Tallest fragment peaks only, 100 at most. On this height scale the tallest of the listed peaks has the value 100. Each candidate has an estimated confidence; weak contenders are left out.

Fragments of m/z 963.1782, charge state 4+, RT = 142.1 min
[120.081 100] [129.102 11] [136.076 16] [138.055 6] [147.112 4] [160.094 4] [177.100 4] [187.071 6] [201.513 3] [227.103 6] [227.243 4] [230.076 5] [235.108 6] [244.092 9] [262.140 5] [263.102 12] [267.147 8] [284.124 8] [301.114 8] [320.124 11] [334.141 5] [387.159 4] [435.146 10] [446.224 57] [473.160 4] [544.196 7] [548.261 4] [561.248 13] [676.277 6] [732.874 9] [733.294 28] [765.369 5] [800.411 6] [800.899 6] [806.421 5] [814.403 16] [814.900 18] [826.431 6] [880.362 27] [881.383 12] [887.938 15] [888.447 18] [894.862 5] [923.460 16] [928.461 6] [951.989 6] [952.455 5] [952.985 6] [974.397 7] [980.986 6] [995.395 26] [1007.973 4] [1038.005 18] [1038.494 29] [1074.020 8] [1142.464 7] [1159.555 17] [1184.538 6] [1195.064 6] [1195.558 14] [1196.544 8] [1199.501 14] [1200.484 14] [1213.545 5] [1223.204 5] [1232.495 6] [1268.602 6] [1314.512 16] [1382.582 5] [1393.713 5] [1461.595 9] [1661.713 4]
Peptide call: VGPEADKYRLTYAYFAGGDAGDAFDGFDFGDDPSDK
Assignment confidence: near certain
PTMs: none
Monoisotopic mass: 3848.6754 Da
Error: +2.1 ppm
Matched intensity: 73%
Cleavages seen: 20 of 35
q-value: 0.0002
Measured neutral mass: 3848.684 Da
Residues the ladder does not order: V1-Y12, G18-D19, A20-D22, P33-S34
Explained peaks: 120.081 (F immonium) | 129.102 (a2) | 136.076 (Y immonium) | 147.112 (y1) | 187.071 (internal-AD) | 227.103 (internal-PE) | 230.076 (internal-GGD) | 235.108 (internal-YA) | 244.092 (internal-GDA) | 262.140 (y2) | 263.102 (internal-FD) | 284.124 (internal-GPE) | 301.114 (internal-AGGD) | 320.124 (internal-FDG) | 334.141 (internal-DAF) | 446.224 (y4) | 561.248 (y5) | 676.277 (y6) | 732.874 (b13++) | 733.294 (y7) | 814.403 (b14++) | 814.900 (b14++ M+1) | 880.362 (y8) | 887.938 (b15++) | 888.447 (b15++ M+1) | 923.460 (b16++) | 951.989 (b17++) | 952.455 (b27+++) | 974.397 (y19++) | 995.395 (y9) | 1038.005 (b19++) | 1142.464 (y10) | 1159.555 (b22++) | 1195.064 (b23++) | 1195.558 (b23++ M+1) | 1199.501 (y11) | 1268.602 (b24++) | 1314.512 (y12) | 1393.713 (b12) | 1461.595 (y13)

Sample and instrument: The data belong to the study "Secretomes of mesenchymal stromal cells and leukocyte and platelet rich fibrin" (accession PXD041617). Taxonomy: Homo sapiens. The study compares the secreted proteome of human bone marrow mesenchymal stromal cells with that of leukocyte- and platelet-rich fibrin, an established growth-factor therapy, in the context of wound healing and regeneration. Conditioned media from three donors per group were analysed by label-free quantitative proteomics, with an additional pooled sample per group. Conditions of this sample: material: L-PRF conditioned medium; extract: conditioned medium, 3 kDa ultrafiltration. Enzyme: trypsin. Acquired on LTQ Orbitrap Elite with HCD.